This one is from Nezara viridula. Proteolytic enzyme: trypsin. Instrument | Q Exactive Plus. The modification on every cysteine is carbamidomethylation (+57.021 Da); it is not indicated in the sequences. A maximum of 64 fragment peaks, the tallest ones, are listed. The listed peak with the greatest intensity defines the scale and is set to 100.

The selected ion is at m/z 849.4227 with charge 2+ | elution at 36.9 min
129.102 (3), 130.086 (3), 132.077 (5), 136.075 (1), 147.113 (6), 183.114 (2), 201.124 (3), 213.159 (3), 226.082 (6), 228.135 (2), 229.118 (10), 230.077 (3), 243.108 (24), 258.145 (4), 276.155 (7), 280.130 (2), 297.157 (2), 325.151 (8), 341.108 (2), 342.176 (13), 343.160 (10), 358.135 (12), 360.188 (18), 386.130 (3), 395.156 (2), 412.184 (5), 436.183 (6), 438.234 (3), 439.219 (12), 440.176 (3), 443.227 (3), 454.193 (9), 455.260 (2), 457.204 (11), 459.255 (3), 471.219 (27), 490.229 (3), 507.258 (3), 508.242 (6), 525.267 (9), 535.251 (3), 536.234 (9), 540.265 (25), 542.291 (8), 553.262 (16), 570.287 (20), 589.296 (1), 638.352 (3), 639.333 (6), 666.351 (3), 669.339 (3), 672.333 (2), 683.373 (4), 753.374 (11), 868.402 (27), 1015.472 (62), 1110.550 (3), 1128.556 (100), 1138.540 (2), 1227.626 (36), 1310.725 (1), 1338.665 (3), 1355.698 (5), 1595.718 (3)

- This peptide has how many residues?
  Residue count: 14.

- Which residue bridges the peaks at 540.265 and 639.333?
  They sit 99.068 apart, and that matches valine (V) (residue mass 99.068).

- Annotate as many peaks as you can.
  129.102 (y1-H2O) | 130.086 (y1-NH3) | 136.075 (imm. Y) | 147.113 (y1) | 201.124 (a2) | 213.159 (int(VL)) | 228.135 (int(QV)) | 229.118 (b2) | 230.077 (int(DN)) | 243.108 (int(NQ)) | 258.145 (y2-H2O) | 276.155 (y2) | 325.151 (b3-H2O) | 342.176 (int(NQV)) | 343.160 (b3) | 358.135 (int(DNQ)) | 439.219 (y3) | 443.227 (a4) | 454.193 (b4-NH3) | 455.260 (int(NQVL)) | 457.204 (int(DNQV)) | 471.219 (b4) | 490.229 (int(LFDN)) | 508.242 (y8²⁺) | 540.265 (y4) | 542.291 (a5) | 553.262 (b5-NH3) | 570.287 (b5) | 639.333 (y5) | 666.351 (b6-NH3) | 669.339 (y11-H2O²⁺) | 683.373 (b6) | 753.374 (y6) | 868.402 (y7) | 1015.472 (y8) | 1110.550 (y9-H2O) | 1128.556 (y9) | 1227.626 (y10) | 1338.665 (y11-NH3)

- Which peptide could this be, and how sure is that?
  1. LDNQVLFDNVTYEK (confidence 0.99)

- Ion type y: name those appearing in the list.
  y1, y2, y3, y4, y5, y6, y7, y8, y9 and y10.

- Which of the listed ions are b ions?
  b2, b3, b4, b5 and b6.

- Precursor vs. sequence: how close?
  The deviation from the calculated m/z of 849.4227 is 0.0 ppm.